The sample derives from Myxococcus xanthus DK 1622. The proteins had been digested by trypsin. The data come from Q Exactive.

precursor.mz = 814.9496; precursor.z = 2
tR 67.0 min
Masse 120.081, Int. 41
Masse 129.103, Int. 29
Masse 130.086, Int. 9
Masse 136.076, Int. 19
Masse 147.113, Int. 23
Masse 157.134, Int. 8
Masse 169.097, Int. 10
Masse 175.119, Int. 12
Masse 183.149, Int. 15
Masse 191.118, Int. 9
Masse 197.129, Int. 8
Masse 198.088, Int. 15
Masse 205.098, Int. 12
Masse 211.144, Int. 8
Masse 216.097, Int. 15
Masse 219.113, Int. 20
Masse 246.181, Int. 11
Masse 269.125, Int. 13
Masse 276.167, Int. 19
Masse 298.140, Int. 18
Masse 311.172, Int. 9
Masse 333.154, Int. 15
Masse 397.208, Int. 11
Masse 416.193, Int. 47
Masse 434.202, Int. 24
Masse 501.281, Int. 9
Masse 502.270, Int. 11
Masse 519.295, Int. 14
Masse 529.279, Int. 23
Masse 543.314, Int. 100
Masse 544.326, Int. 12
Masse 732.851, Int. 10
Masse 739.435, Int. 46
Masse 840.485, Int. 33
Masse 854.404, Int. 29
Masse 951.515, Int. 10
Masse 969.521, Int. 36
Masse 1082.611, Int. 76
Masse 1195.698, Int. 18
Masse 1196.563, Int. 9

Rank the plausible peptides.
FANTIIETPVPAEVK
Probability: 0.99
Other possibilities: none

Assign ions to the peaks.
120.081: immonium F
129.103: y1-H2O
130.086: y1-NH3
147.113: y1
169.097: int. PA
191.118: a2
197.129: int. PV
198.088: int. NT-H2O
216.097: int. NT
219.113: b2
246.181: y2
298.140: int. PAE
333.154: b3
397.208: int. VPAE
416.193: b4-H2O
434.202: b4
529.279: b5-H2O
543.314: y5
739.435: y7
840.485: y8
951.515: y9-H2O
969.521: y9
1082.611: y10
1195.698: y11

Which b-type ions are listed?
b2, b3 and b4.